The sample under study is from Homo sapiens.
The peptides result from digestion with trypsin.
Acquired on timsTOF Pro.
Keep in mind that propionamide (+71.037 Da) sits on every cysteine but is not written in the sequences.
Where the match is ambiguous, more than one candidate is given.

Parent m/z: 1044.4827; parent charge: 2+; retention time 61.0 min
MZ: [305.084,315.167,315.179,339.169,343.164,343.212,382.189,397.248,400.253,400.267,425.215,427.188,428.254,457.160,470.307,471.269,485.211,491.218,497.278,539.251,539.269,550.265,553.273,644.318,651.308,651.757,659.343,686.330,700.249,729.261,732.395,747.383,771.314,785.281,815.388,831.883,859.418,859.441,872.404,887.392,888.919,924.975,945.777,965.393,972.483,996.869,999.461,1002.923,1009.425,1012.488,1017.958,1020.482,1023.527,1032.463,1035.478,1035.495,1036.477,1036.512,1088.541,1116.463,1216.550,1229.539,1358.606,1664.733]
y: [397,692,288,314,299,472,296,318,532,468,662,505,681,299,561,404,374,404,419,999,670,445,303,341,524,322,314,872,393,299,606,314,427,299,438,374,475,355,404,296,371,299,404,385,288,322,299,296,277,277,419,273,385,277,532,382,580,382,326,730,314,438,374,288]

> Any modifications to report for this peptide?
No.

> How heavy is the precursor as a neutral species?
Computed: 2086.951 Da. Method: (m/z − 1.00728) × 2.

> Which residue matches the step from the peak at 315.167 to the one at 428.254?
Observed difference: 113.087. Matching residue: leucine or isoleucine (L/I). Residue mass: 113.084.

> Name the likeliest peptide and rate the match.
LSNISESQLDEADFNYSR
Chance of being right: 0.99

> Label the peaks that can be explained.
425.215 [y3] | 539.251 [y4] | 686.330 [y5] | 872.404 [y7] | 1116.463 [y9] | 1229.539 [y10] | 887.392 [y15++] | 315.167 [b3] | 428.254 [b4] | 644.318 [b6] | 859.418 [b8] | 972.483 [b9] | 1216.550 [b11] | 497.278 [b5-H2O] | 400.253 [a4] | 1035.478 [p-H2O++]

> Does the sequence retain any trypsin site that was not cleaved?
No missed cleavages.

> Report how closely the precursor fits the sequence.
Error in ppm: +3.1 (calculated m/z 1044.4794).

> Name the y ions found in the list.
y3, y4, y5, y7, y9, y10 and y15.